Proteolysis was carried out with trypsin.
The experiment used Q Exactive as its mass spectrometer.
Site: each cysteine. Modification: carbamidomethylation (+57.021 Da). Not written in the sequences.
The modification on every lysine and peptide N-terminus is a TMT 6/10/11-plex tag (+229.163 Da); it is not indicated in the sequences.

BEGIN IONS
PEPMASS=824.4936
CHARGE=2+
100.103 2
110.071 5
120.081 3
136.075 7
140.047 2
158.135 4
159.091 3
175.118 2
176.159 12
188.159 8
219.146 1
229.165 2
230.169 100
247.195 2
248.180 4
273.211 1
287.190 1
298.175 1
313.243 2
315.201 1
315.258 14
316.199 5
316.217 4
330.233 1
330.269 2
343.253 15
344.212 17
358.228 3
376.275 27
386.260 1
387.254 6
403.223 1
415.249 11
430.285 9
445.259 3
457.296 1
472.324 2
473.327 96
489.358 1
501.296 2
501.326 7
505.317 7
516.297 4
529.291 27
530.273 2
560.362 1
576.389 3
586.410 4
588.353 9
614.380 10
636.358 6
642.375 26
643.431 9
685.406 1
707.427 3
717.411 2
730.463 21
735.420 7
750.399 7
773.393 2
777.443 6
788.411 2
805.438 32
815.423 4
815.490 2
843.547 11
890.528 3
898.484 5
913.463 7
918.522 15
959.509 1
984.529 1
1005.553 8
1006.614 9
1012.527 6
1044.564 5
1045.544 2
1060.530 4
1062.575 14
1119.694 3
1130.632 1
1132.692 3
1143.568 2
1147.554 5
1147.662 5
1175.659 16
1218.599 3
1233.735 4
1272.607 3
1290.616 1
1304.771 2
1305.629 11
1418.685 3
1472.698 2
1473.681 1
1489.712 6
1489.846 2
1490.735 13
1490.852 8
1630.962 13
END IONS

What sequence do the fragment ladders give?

Precursor: m/z 824.4936; charge: 2+; neutral mass: 1646.973 Da.

y ions read from the C-terminal end; the starting point is water plus a proton (19.018):
y1 376.275: +357.257 = K(+229.16)
y2 473.327: +97.052 = P
y3 586.410: +113.083 = L/I
y4 643.431: +57.021 = G
y5 730.463: +87.032 = S
y6 843.547: +113.084 = L/I
y7 1006.614: +163.067 = Y
y8 1119.694: +113.080 = L/I
y9 1233.735: +114.041 = N
y10 1304.771: +71.036 = A
Step from the last y ion to MH+: 343.21 = N with the terminal +229.16

b series, reading in from the N-terminus, initial value a proton (1.007):
b1 344.212: +343.205 = N with the terminal +229.16
b2 415.249: +71.037 = A
b3 529.291: +114.042 = N
b4 642.375: +113.084 = L/I
b5 805.438: +163.063 = Y
b6 918.522: +113.084 = L/I
b7 1005.553: +87.031 = S
b8 1062.575: +57.022 = G
b9 1175.659: +113.084 = L/I
Step from the last b ion to MH+ less water: 454.31 = maybe K(+229.16) + P; order not shown

Peptide matched to the spectrum: NANLYISGLPK, computed mass 1646.976 Da. Telling L from I takes more than these masses.

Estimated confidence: 0.99
Explained peaks: imm(Y) = 136.075; intact tag = 230.169; a1 = 316.217; b1 = 344.212; y1 = 376.275; a2 = 387.254; b2 = 415.249; y2 = 473.327; a3 = 501.296; b3 = 529.291; y3 = 586.410; a4 = 614.380; b4 = 642.375; y4 = 643.431; y5 = 730.463; a5 = 777.443; b5-17 = 788.411; b5 = 805.438; parent-18(2+) = 815.490; y6 = 843.547; a6 = 890.528; b6 = 918.522; b7 = 1005.553; y7 = 1006.614; b8-18 = 1044.564; b8-17 = 1045.544; b8 = 1062.575; y8 = 1119.694; a9 = 1147.662; b9 = 1175.659; y9 = 1233.735; y10 = 1304.771